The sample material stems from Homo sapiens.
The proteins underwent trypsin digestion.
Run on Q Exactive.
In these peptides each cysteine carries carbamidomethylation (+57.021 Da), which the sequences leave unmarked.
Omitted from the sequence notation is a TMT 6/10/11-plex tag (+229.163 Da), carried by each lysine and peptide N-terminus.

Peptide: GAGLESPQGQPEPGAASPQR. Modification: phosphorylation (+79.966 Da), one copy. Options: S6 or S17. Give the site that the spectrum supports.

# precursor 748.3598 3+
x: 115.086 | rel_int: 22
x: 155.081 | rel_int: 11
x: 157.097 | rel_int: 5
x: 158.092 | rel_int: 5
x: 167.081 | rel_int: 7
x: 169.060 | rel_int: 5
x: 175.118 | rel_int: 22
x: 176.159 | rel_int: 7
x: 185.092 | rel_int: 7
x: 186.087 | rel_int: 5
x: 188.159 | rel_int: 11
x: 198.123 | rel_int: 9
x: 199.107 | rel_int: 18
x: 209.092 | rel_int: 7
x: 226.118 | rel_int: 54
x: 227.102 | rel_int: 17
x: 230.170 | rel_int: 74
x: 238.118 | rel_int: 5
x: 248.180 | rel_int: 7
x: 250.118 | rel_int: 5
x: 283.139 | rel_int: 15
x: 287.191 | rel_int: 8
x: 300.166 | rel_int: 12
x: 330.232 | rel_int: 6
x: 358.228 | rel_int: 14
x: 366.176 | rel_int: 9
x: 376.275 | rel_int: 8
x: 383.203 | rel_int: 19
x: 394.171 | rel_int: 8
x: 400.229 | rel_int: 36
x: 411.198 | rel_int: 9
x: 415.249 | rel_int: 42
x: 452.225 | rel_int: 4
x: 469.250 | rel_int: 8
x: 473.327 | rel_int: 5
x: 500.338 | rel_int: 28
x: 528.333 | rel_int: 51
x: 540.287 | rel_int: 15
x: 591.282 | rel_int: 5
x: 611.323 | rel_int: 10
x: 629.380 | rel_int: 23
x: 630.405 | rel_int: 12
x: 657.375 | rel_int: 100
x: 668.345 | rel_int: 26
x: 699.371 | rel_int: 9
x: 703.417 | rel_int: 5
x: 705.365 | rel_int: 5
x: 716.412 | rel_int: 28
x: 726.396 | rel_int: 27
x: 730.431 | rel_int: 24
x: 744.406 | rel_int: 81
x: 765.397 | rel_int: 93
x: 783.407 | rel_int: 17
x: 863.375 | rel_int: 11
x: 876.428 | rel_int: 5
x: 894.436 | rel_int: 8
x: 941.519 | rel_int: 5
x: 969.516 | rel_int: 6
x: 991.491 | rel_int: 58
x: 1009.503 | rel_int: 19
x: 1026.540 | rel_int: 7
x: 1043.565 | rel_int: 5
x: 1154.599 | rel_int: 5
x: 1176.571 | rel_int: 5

The site of modification is S17; the peptide is GAGLESPQGQPEPGAAS(ph)PQR. It is S17, and not S6, that fits b_6 at 744.406, y_8 at 863.375 and b_9 at 1026.540.

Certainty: 0.99
Explained peaks: {"155.081": "PG internal", "157.097": "SP-28 internal", "158.092": "y_1-17", "167.081": "SP-18 internal", "175.118": "y_1", "185.092": "SP internal", "186.087": "QG internal", "198.123": "PQ-28 internal", "199.107": "PE-28 internal", "209.092": "PE-18 internal", "226.118": "PQ internal", "227.102": "PE internal", "230.170": "whole tag", "283.139": "PQG internal", "287.191": "b_1", "330.232": "a_2", "358.228": "b_2", "383.203": "y_3-17", "400.229": "y_3", "411.198": "PQGQ internal", "415.249": "b_3", "469.250": "y_4-98", "500.338": "a_4", "528.333": "b_4", "540.287": "y_5-98", "611.323": "y_6-98", "629.380": "a_5", "657.375": "b_5", "668.345": "y_7-98", "716.412": "a_6", "726.396": "b_6-18", "744.406": "b_6", "765.397": "y_8-98", "863.375": "y_8", "894.436": "y_9-98", "941.519": "a_8", "969.516": "b_8", "991.491": "y_10-98", "1009.503": "b_9-17", "1026.540": "b_9", "1154.599": "b_10", "1176.571": "y_12-98"}